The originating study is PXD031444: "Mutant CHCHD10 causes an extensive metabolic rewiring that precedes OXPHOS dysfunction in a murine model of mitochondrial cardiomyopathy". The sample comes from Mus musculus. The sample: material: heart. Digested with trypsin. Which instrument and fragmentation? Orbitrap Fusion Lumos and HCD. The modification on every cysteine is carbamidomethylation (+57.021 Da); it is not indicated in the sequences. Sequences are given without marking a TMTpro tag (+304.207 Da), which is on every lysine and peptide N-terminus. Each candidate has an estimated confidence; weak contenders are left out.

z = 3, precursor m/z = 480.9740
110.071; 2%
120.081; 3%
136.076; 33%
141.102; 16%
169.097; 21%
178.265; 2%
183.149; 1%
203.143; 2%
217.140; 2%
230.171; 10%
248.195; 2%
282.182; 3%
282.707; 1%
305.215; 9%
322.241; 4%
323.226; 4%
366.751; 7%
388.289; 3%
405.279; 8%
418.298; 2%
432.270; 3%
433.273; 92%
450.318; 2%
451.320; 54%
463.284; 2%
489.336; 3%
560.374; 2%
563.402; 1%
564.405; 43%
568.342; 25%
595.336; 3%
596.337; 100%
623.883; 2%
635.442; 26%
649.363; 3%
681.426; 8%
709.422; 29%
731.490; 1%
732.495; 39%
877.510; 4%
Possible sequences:
  QYLPALK | 99%
PTMs: only the fixed ones | Formula: C56[13C]14H115N11[15N]4O16 | Monoisotopic mass: 1439.8997 Da | Precursor error: +0.3 ppm | Matched intensity: 90% | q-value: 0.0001 | Stretches of unproven order: none
Matched peaks:
110.071; 2% (unassigned)
120.081; 3% (unassigned)
136.076; 33% (immonium Y)
141.102; 16% (internal PA-28)
169.097; 21% (internal PA)
178.265; 2% (unassigned)
183.149; 1% (unassigned)
203.143; 2% (unassigned)
217.140; 2% (unassigned)
230.171; 10% (unassigned)
248.195; 2% (unassigned)
282.182; 3% (internal LPA)
282.707; 1% (y2(2+))
305.215; 9% (cleaved tag)
322.241; 4% (unassigned)
323.226; 4% (unassigned)
366.751; 7% (y4(2+))
388.289; 3% (unassigned)
405.279; 8% (a1)
418.298; 2% (unassigned)
432.270; 3% (unassigned)
433.273; 92% (b1)
450.318; 2% (unassigned)
451.320; 54% (y1)
463.284; 2% (unassigned)
489.336; 3% (unassigned)
560.374; 2% (unassigned)
563.402; 1% (unassigned)
564.405; 43% (y2)
568.342; 25% (a2)
595.336; 3% (unassigned)
596.337; 100% (b2)
623.883; 2% (unassigned)
635.442; 26% (y3)
649.363; 3% (unassigned)
681.426; 8% (a3)
709.422; 29% (b3)
731.490; 1% (unassigned)
732.495; 39% (y4)
877.510; 4% (b5)